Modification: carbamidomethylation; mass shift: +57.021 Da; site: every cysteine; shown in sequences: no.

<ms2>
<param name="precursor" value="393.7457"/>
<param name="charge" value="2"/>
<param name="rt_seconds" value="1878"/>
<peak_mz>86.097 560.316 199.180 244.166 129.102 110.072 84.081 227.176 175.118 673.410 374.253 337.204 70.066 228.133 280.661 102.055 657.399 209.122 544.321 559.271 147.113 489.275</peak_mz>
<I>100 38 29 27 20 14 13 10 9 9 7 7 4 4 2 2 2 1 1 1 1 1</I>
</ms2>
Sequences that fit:
  ILADAKR (prob. 0.50)
  LLDAARK (prob. 0.30)
  IIADAKR (prob. 0.10)
Peak labels, taking the likeliest candidate: 84.081 immonium K-NH3; 86.097 immonium L/I; 175.118 y1; 199.180 a2; 227.176 b2; 280.661 y5(2+); 337.204 y6(2+); 374.253 y3; 489.275 y4; 560.316 y5; 673.410 y6

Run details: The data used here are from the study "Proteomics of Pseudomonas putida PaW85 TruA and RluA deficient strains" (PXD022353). The sample was taken from Pseudomonas putida KT2440. Sample conditions: strain: PaW85 (KT2440 isogenic); material: whole cells; genotype: wild type; medium: M9 glucose + casamino acids; time: mid-log phase. The protein sample was treated with trypsin for digestion. Source instrument: LTQ Orbitrap XL.